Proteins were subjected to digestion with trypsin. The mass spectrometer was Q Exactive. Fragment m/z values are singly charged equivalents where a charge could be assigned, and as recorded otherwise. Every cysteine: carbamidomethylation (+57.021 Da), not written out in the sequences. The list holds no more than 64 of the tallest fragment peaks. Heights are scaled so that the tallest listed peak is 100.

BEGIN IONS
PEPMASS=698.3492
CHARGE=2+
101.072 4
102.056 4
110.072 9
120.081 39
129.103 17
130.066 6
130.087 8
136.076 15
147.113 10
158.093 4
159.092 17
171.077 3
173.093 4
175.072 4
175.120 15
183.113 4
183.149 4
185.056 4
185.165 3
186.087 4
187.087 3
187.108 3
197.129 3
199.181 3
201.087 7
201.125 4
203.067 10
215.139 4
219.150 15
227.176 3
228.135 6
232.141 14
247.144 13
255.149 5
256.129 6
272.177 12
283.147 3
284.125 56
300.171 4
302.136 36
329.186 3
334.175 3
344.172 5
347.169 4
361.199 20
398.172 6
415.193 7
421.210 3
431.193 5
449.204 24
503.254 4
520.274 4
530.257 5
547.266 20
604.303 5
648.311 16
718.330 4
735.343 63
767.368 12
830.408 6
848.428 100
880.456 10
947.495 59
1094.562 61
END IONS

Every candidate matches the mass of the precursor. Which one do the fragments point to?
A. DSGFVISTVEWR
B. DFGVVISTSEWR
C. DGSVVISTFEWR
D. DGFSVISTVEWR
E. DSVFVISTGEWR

DSVFVISTGEWR, candidate E. Matched b and y ions by option: 3 for A, 2 for B, 2 for C, 2 for D and 11 for E.

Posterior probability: 99%
Annotated peaks:
848.43  y7
735.34  y6
1094.56  y9
947.50  y8
284.13  b3-H2O
120.08  Imm-F
302.14  b3
449.20  b4
361.20  y2
547.27  y4
159.09  Imm-W
648.31  y5
175.12  y1
219.15  internal-VF-CO
247.14  internal-VF
203.07  b2
344.17  y2-NH3
431.19  b4-H2O
530.26  b5-H2O
185.06  b2-H2O
102.06  Imm-E
201.13  internal-IS
175.07  a2
158.09  y1-NH3
183.11  internal-IS-H2O
334.18  internal-SVF
421.21  a4
187.11  internal-SV